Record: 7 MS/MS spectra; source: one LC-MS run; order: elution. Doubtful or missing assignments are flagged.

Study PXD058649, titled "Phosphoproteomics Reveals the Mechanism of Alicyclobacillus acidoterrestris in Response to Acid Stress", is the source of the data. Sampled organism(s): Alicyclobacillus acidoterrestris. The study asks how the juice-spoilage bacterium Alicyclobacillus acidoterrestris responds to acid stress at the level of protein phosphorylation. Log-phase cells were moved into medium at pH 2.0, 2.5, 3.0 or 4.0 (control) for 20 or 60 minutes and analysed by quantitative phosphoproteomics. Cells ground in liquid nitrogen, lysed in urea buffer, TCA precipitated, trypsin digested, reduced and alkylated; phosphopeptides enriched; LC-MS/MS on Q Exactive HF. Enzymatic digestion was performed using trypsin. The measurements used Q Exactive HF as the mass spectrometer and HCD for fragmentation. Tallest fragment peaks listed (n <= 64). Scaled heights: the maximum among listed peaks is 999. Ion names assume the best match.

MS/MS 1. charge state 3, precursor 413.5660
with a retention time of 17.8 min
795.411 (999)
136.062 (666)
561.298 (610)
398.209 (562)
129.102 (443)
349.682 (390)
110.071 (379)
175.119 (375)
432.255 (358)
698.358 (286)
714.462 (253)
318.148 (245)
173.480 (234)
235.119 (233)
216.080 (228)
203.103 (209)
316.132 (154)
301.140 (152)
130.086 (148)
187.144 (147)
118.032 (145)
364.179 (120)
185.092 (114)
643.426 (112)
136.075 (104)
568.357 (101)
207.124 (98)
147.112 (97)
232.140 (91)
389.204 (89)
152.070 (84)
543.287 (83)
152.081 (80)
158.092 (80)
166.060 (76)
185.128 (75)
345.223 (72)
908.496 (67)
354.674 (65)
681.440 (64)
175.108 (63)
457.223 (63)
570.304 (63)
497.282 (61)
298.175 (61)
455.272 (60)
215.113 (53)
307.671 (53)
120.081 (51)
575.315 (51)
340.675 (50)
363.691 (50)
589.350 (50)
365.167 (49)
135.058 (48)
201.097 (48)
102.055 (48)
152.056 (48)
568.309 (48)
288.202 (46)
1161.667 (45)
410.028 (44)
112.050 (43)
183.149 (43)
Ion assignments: 175.119 y1, 232.140 y2, 345.223 y3, 432.255 y4, 561.298 y5, 698.358 y6, 349.682 y6(2+), 795.411 y7, 398.209 y7(2+), 908.496 y8, 158.092 y1-17, 215.113 y2-17, 543.287 y5-18, 340.675 y6-18(2+), 389.204 y7-18(2+), 175.108 internal TT-28, 185.092 internal TT-18, 203.103 internal TT, 207.124 internal PH-28, 235.119 internal PH, 102.055 imm(E), 110.071 imm(H)
Sequence: KTTIPHESLGR - very strong, 99%

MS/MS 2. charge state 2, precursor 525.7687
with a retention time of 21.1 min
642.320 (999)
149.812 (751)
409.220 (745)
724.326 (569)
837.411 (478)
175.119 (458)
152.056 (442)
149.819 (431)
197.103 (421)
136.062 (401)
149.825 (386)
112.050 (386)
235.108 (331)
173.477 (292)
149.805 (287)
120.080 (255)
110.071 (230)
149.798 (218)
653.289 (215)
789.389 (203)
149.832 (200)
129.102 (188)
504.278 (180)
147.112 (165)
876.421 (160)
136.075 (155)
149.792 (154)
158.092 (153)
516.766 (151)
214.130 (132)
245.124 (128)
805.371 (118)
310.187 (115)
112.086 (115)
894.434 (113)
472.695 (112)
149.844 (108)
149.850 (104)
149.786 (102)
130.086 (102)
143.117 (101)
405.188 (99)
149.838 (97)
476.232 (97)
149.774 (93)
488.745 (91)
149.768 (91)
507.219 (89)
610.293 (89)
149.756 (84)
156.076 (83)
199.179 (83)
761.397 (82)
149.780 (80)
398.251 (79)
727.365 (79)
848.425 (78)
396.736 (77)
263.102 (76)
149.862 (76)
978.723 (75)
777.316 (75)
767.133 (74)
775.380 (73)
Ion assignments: 175.119 y1, 409.220 y3, 653.289 y5, 724.326 y6, 837.411 y7, 214.130 b2, 398.251 b4, 642.320 b6, 789.389 b7, 876.421 b8, 158.092 y1-17, 245.124 y2-17, 507.219 y4-17, 488.745 y8-17(2+), 197.103 b2-17, 310.187 b3-17, 761.397 a7, 848.425 a8, 516.766 parent-18(2+), 235.108 internal FS, 263.102 internal DF, 112.086 imm(R-17), 120.080 imm(F)
Sequence: GRIAEDFSR - very strong, 99%

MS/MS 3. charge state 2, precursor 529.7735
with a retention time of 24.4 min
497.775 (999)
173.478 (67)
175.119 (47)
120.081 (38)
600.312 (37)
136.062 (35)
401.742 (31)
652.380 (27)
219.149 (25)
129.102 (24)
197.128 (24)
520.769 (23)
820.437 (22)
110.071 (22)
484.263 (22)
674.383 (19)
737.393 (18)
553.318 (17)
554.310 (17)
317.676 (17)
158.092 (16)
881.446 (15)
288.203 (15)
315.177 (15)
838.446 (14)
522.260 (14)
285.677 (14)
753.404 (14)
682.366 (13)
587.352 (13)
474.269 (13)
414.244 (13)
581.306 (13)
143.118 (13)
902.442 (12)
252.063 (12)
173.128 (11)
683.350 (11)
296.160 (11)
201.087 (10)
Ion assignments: 175.119 y1, 317.676 y5(2+), 296.160 b3, 581.306 b5, 737.393 b7, 158.092 y1-17, 315.177 y3-64, 414.244 y4-64, 285.677 y5-64(2+), 197.128 a2, 497.775 parent-64(2+), 520.769 parent-18(2+)
Sequence: (-17.03)-QLAERVGM(+15.99)R - strong, 90%

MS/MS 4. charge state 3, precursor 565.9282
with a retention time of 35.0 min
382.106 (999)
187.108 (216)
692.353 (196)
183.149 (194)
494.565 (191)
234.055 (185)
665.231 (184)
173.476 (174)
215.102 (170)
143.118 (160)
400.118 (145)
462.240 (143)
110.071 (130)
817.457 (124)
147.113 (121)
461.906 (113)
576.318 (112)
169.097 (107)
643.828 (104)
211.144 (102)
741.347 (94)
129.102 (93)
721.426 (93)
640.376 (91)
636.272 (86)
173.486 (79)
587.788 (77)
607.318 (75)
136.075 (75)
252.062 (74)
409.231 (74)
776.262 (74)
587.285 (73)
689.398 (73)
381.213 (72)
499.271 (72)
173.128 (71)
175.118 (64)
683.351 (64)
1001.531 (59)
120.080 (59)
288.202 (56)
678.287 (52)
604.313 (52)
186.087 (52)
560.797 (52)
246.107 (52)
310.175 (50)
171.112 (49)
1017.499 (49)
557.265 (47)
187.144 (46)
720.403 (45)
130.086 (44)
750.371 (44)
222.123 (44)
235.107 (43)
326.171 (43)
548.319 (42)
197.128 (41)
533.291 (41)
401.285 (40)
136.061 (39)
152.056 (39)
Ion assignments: 665.231 y6, 636.272 y11(2+), 741.347 y13(2+), 494.565 y13(3+), 215.102 b2, 246.107 y3-98, 776.262 y7-17, 587.285 y11-98(2+), 643.828 y12-98(2+), 692.353 y13-98(2+), 187.108 a2, 326.171 internal DPL, 576.318 internal PLVEH, 689.398 internal PLVEHL, 110.071 imm(H), 587.788 y11-98(2+) 13C
Sequence: VDPLVEHLQPSHSAS(+79.97) - weak, 40% / VDPLVEHLQPSHS(+79.97)AS - very weak, 35% / VDPLVEHLQPS(+79.97)HSAS - very weak, 15%
Same sequence; the site is what is uncertain.

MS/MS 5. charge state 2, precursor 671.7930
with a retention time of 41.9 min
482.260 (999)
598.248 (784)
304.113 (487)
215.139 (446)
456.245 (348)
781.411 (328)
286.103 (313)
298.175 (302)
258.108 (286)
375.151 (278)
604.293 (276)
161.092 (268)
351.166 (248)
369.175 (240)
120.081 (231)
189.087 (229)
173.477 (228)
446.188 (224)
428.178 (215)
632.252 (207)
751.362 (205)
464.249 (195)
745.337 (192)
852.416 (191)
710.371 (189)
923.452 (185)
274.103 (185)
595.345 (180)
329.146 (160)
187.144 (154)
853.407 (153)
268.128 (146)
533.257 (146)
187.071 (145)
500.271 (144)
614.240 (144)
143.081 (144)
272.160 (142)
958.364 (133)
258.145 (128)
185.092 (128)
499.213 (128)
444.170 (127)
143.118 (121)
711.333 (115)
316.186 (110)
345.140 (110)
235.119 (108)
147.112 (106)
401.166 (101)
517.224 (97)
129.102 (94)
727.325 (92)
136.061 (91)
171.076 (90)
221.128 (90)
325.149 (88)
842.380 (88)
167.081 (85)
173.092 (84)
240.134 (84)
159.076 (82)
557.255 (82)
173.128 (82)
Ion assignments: 598.248 y5, 711.333 y6, 189.087 b2, 304.113 b3, 375.151 b4, 446.188 b5, 517.224 b6, 632.252 b7, 745.337 b8, 215.139 y2-98, 316.186 y3-98, 500.271 y5-98, 171.076 b2-18, 286.103 b3-18, 428.178 b5-18, 499.213 b6-18, 614.240 b7-18, 727.325 b8-18, 161.092 a2, 258.108 internal DAA, 274.103 internal SDA, 298.175 internal LPS, 329.146 internal DAAA, 345.140 internal SDAA
Sequence: TSDAAADLPSTT(+79.97)L - moderate, 70% / TSDAAADLPST(+79.97)TL - very weak, 20% / TSDAAADLPS(+79.97)TTL - very weak, 5%
Same sequence; the site is what is uncertain.

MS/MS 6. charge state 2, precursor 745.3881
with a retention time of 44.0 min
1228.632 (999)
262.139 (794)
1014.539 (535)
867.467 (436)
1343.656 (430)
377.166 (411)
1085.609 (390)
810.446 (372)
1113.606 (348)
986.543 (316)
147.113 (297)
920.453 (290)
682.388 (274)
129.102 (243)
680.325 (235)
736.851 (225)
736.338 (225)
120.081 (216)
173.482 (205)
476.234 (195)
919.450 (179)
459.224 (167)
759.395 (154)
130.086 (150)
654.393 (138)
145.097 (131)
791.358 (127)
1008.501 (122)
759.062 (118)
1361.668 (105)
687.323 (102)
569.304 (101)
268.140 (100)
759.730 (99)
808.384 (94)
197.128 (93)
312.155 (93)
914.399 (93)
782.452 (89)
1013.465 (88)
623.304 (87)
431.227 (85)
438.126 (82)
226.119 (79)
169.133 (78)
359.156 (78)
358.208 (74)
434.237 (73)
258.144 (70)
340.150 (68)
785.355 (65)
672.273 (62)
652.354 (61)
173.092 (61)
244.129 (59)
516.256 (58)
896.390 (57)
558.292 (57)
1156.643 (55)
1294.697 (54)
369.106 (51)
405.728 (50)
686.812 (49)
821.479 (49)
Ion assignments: 147.113 y1, 262.139 y2, 377.166 y3, 476.234 y4, 623.304 y5, 680.325 y6, 808.384 y7, 1008.501 y9, 268.140 b2, 569.304 b5, 682.388 b6, 810.446 b7, 405.728 b7(2+), 867.467 b8, 434.237 b8(2+), 1014.539 b9, 1113.606 b10, 1228.632 b11, 1343.656 b12, 129.102 y1-18, 130.086 y1-17, 244.129 y2-18, 359.156 y3-18, 791.358 y7-17, 654.393 a6, 782.452 a7, 986.543 a9, 1085.609 a10, 120.081 imm(F)
Sequence: (-17.03)-QRLTSIQGFVDDK - very strong, 99%

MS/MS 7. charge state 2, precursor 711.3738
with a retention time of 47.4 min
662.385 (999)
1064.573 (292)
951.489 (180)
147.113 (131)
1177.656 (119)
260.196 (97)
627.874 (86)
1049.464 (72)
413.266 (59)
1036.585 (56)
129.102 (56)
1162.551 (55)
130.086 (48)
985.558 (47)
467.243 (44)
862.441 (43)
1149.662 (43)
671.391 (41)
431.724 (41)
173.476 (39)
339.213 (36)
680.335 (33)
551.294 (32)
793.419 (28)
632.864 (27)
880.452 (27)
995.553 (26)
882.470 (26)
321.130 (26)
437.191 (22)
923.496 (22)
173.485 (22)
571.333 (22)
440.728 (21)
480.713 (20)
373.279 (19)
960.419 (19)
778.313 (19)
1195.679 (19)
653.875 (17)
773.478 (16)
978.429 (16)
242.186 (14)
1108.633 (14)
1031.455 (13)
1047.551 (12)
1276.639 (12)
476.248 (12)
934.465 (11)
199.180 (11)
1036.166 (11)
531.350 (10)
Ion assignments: 147.113 y1, 260.196 y2, 373.279 y3, 531.350 y5, 773.478 y7, 985.558 y9, 571.333 y10(2+), 627.874 y11(2+), 437.191 b3, 778.313 b6, 978.429 b8, 1049.464 b9, 1162.551 b10, 129.102 y1-18, 130.086 y1-17, 242.186 y2-18, 339.213 b3-98, 551.294 b5-98, 680.335 b6-98, 793.419 b7-98, 880.452 b8-98, 960.419 b8-18, 440.728 b8-98(2+), 480.713 b8-18(2+), 951.489 b9-98, 1031.455 b9-18, 476.248 b9-98(2+), 1064.573 b10-98, 1177.656 b11-98, 662.385 parent-98(2+)
Sequence: S(+79.97)IRPDEISALIK - very strong, 99%